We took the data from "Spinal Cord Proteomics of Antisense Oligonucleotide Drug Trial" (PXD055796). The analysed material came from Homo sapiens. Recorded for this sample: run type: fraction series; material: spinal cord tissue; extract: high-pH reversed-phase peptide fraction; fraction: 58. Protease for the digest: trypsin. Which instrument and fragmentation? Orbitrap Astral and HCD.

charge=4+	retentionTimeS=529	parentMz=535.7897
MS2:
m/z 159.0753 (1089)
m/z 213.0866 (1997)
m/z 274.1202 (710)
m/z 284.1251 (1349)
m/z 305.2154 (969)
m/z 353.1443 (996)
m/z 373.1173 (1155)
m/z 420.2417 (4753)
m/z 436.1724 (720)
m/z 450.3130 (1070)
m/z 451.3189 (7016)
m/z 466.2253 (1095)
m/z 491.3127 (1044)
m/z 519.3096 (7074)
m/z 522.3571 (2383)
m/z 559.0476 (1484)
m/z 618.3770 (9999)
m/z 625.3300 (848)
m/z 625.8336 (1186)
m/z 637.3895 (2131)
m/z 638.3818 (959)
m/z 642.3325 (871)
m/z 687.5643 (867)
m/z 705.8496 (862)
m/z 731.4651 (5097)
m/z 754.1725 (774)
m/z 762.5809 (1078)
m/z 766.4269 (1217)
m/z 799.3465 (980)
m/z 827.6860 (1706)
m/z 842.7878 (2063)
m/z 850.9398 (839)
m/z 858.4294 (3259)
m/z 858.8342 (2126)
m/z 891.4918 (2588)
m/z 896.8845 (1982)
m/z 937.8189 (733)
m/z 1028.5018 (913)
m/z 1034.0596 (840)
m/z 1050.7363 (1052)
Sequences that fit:
1. [+304.2071]-DVVIC[+57.0215]PDASLEDAK[+304.2071] [0.99]
Chemical formula: C80[13C]14H156N18[15N]4O31S | Error: -3.8 ppm | Matched intensity: 66% | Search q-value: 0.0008 | Species: Homo sapiens | Precursor neutral mass: 2139.130 Da | Stretches of unproven order: P6-L10
Peak annotations: 159.08 is int(AS), 213.09 is int(PD), 274.12 is int(IC[+57.0215]), 284.13 is int(PDA), 305.22 is tag ion, 373.12 is int(C[+57.0215]PD), 420.24 is b1, 451.32 is y1, 491.31 is a2, 519.31 is b2, 522.36 is y2, 618.38 is b3, 625.33 is y9^2, 625.83 is y9^2 iso1, 637.39 is y3, 731.47 is b4, 766.43 is y4, 891.49 is b5